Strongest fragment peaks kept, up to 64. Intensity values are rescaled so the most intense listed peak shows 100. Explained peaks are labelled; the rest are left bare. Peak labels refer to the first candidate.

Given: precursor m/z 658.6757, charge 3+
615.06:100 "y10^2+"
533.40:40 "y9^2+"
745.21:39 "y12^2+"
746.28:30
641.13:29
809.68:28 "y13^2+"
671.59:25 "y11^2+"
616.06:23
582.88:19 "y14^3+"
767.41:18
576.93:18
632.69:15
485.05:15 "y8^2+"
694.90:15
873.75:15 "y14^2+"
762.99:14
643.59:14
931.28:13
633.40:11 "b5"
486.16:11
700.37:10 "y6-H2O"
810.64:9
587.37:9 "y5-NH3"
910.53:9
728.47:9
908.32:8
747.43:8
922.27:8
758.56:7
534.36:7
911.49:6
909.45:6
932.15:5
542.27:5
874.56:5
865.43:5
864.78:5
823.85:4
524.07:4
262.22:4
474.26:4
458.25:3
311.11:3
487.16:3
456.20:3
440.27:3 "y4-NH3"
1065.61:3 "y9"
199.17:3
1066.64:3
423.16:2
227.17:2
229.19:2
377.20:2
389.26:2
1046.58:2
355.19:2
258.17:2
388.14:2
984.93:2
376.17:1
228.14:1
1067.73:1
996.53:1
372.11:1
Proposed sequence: (fo)-LSQEFLYPHLNFPNVK (prob. 50%); alternatively LS(fo)QEFLYPHLNFPNVK (prob. 40%)
Localization is not certain.
Protein: Transcription regulatory protein SNF12 (SNF12, P53628) | Organism: Saccharomyces cerevisiae | Measured neutral mass: 1973.005 Da

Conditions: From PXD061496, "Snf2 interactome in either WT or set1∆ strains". The specimen is from Saccharomyces cerevisiae. The sample: material: Snf2-GFP affinity purification; extract: GFP nanobody pull-down, in-gel trypsin digest. Digest: trypsin. Instrument: Orbitrap Fusion. Fragment tolerance: 0.5 m/z.